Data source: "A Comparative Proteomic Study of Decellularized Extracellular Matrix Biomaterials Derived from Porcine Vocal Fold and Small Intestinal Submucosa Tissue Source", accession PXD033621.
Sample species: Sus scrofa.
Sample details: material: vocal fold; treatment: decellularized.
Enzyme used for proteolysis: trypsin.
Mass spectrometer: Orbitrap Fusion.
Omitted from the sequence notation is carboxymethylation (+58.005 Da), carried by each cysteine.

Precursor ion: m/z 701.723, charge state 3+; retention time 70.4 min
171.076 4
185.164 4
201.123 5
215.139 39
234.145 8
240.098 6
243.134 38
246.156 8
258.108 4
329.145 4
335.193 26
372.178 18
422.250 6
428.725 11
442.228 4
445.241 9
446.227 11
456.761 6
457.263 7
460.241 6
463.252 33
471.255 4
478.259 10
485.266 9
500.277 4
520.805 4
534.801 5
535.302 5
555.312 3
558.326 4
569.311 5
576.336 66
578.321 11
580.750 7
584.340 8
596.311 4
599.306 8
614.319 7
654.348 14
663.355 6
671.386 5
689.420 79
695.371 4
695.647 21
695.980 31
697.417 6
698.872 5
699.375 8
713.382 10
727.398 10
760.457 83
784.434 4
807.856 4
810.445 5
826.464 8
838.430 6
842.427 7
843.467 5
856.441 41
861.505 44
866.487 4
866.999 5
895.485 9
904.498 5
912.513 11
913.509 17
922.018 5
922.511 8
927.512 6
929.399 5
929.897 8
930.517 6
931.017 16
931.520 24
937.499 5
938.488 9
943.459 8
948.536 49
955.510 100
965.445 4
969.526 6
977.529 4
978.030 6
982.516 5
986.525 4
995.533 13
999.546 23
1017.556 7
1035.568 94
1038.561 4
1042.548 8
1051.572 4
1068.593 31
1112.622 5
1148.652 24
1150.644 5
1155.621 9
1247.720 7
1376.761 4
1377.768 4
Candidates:
#1 IEELNKEVISSTALIQTSK, 0.99
Formula: C91H159N23O33 | Monoisotopic mass: 2102.1471 Da | Intensity explained: 75% | Neutral mass: 2102.147 Da | Order taken from the database: S18-K19
Ion assignments: b8 = 955.510 | y10 = 1035.568 | y7 = 760.457 | y6 = 689.420 | y5 = 576.336 | y9 = 948.536 | y8 = 861.505 | b7 = 856.441 | a2 = 215.139 | b2 = 243.134 | y4 = 463.252 | b9 = 1068.593 | y3 = 335.193 | y11 = 1148.652 | y17++ iso1 = 931.520 | b3 = 372.178 | y17++ = 931.017 | y18++ = 995.533 | b10++ = 578.321 | y4-NH3 = 446.227 | b7++ = 428.725 | b8++ = 478.259 | b6 = 727.398 | y4-H2O = 445.241 | b10 = 1155.621 | b4 = 485.266 | b8-NH3 = 938.488 | y17-NH3++ = 922.511 | b13-H2O++ iso1 = 699.375 | y2 = 234.145 | b5 = 599.306 | y10-H2O = 1017.556 | y12 = 1247.720 | a4 = 457.263 | b7-H2O = 838.430 | a8 = 927.512 | b12-H2O++ = 663.355 | y9-H2O = 930.517 | y8-H2O++ = 422.250 | y17-H2O++ = 922.018 | b13-H2O++ = 698.872 | b10-H2O++ = 569.311 | b9++ iso1 = 535.302 | internal IS = 201.123 | b8-H2O = 937.499 | b9++ = 534.801 | y13 iso1 = 1377.768 | internal NKEV = 471.255 | y13 = 1376.761 | b9-NH3 = 1051.572 | y5-H2O = 558.326